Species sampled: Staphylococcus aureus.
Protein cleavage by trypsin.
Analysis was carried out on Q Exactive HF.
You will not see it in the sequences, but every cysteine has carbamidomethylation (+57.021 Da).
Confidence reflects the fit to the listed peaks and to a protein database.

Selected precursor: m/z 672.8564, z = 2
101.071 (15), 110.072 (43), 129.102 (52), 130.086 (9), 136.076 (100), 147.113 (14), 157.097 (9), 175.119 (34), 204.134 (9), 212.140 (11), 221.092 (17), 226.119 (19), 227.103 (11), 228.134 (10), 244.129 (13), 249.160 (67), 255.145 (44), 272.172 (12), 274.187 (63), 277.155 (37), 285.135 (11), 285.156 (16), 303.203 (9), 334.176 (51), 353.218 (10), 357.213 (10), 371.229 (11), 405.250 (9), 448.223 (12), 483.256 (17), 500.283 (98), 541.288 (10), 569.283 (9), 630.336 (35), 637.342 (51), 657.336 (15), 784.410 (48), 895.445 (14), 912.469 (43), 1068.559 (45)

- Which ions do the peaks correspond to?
  imm Q: 101.071
imm H: 110.072
internal GV-CO: 129.102
imm Y: 136.076
internal GV: 157.097
y1: 175.119
internal YG: 221.092
internal PE: 227.103
internal VQ: 228.134
a2: 249.160
y2: 274.187
b2: 277.155
internal FH: 285.135
internal GVQ: 285.156
b3: 334.176
y7-NH3^2: 448.223
y4-NH3: 483.256
y4: 500.283
y5: 637.342
y6: 784.410
y7-NH3: 895.445
y7: 912.469
y9: 1068.559

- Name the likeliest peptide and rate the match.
  IYGVQFHPEVR (prob. 0.99)

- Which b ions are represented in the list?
  b2 and b3.

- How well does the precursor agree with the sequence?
  A theoretical m/z of 672.8566 puts the error at -0.3 ppm.

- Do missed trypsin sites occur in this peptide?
  No site was missed.